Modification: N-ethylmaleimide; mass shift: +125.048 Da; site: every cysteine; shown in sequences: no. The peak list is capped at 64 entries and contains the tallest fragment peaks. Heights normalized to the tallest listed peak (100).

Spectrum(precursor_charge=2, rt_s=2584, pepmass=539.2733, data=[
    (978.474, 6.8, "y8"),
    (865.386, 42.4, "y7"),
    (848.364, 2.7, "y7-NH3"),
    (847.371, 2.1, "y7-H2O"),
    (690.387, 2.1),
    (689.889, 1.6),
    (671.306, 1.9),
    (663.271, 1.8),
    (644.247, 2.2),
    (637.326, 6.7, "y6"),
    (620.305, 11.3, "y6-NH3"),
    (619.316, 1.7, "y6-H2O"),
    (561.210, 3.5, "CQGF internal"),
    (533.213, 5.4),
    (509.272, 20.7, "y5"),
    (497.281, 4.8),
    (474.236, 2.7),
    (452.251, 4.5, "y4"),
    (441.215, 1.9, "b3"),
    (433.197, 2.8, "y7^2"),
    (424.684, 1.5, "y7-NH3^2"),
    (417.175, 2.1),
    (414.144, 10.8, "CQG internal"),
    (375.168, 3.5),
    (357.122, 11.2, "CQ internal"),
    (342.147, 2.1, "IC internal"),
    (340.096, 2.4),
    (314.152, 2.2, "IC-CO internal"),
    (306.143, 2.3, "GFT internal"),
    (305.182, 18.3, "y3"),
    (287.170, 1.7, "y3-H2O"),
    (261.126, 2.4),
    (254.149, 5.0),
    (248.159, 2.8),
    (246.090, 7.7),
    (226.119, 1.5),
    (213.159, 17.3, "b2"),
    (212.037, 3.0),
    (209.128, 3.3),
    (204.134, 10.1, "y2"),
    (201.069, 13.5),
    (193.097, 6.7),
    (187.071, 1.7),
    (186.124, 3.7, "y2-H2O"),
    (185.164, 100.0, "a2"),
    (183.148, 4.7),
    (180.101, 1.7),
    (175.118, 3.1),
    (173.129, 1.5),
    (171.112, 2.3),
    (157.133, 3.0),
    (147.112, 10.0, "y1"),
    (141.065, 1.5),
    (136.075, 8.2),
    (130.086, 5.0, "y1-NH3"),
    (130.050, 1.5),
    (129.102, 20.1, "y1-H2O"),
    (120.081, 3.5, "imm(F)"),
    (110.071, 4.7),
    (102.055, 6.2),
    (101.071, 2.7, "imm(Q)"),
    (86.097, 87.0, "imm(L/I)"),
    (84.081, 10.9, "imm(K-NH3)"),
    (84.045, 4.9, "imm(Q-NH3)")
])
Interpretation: VICQGFTGK (high)
PTMs: only the fixed ones
Molecular formula: C48H76N12O14S
Bond coverage: 8 of 8
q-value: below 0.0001
Observed mass: 1076.532 Da

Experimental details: Biological source: Rattus norvegicus. The sample: material: cardiac mitochondria; treatment: ex vivo ischemia-reperfusion; medium: hyperglycemic Krebs-Henseleit buffer. The proteins had been digested by trypsin. Measurements were performed with Q Exactive HF as the instrument.